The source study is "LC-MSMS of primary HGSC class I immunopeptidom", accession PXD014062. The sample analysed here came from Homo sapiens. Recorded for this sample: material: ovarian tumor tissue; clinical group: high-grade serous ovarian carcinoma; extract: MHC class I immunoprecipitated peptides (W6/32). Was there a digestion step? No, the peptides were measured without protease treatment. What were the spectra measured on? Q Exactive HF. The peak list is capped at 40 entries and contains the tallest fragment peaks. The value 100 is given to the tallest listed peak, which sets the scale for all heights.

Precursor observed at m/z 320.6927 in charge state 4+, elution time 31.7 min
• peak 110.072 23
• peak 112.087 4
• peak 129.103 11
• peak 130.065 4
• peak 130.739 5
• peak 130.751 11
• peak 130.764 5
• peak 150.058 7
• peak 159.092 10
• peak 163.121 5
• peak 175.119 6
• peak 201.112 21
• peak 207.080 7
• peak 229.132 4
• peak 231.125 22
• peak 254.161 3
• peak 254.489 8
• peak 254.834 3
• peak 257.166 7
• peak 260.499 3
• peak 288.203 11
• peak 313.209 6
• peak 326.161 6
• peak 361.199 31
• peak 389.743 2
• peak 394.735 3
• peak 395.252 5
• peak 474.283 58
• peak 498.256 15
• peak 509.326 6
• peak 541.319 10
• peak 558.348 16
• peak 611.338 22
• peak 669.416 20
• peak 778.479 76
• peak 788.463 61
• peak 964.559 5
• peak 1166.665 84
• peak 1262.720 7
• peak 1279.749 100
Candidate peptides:
- RRVEKHWRL: high, 99%
Intensity explained: 47%
Measured neutral mass: 1278.742 Da
Residues whose order the peaks leave open: V3-E4, R8-L9
Peak annotations: y2 at 288.203, y3 at 474.283, y4 at 611.338, b2 at 313.209, b4 at 541.319, b5 at 669.416, y3-NH3 2+ at 229.132, b3-NH3 at 395.252, b6-H2O at 788.463, b6-H2O 2+ at 394.735, precursor at 1279.749, imm. H at 110.072, imm. R-NH3 at 112.087, imm. W at 159.092